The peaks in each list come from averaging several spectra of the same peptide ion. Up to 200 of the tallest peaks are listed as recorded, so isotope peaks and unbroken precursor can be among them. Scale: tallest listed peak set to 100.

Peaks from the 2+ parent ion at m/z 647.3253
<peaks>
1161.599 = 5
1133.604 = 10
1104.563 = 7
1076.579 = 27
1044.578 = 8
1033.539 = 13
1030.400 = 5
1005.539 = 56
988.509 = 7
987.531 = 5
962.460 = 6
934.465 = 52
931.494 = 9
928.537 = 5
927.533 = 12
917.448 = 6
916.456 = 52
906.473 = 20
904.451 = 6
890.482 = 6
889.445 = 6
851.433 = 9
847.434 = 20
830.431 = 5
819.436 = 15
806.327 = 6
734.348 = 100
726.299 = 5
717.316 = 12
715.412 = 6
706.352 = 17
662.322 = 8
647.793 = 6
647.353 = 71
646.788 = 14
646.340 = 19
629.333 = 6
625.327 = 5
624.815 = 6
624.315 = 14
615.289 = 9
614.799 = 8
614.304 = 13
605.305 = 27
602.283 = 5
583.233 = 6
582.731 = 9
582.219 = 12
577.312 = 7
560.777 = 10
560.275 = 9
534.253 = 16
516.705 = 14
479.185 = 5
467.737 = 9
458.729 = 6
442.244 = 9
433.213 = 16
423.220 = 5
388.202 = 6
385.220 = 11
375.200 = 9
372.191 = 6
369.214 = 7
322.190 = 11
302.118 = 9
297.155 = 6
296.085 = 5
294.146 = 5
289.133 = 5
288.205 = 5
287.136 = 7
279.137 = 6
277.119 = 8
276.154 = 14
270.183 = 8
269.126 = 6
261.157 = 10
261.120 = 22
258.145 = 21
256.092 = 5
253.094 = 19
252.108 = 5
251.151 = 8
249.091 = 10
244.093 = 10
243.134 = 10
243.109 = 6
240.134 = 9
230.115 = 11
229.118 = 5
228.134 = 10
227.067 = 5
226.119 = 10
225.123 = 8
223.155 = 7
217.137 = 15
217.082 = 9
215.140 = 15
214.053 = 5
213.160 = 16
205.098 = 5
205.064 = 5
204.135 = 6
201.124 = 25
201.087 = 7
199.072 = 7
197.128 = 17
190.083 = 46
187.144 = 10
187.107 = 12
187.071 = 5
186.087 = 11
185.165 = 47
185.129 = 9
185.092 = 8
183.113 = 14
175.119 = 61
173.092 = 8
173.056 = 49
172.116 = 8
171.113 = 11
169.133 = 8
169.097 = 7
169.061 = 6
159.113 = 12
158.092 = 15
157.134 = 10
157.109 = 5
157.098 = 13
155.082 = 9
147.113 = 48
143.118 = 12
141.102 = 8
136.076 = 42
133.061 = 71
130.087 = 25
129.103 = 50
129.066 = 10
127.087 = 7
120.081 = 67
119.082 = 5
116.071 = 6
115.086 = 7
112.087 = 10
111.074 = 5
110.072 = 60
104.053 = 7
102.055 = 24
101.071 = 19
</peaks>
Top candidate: RVEGYEISVAGN (near certain)
Modified residues: none | Formula: C55H88N16O20 | Share of listed intensity explained: 37% | Cleavages seen: 9 of 11 | Protein: Catecholate siderophore receptor Fiu (fiu, P75780) | Residues: 612-623 | Order taken from the database: R1-E3
Labelled peaks: 102.055 (immonium E), 112.087 (immonium R-NH3), 133.061 (y1), 136.076 (immonium Y), 173.056 (y2-NH3), 190.083 (y2), 228.134 (VAG internal), 240.134 (SVA-H2O internal), 243.109 (y3-H2O), 244.093 (y3-NH3), 258.145 (SVA internal), 261.120 (y3), 385.220 (b3), 442.244 (b4), 458.729 (b8-H2O 2+), 467.737 (b8 2+), 479.185 (EGYE internal), 577.312 (a5), 605.305 (b5), 706.352 (a6), 717.316 (b6-NH3), 734.348 (b6), 819.436 (a7), 847.434 (b7), 906.473 (a8), 916.456 (b8-H2O), 917.448 (b8-H2O isotope), 934.465 (b8), 1005.539 (a9), 1033.539 (b9), 1076.579 (a10), 1104.563 (b10), 1133.604 (a11), 1161.599 (b11)

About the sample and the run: Sample species: Escherichia coli. Fragmentation | HCD.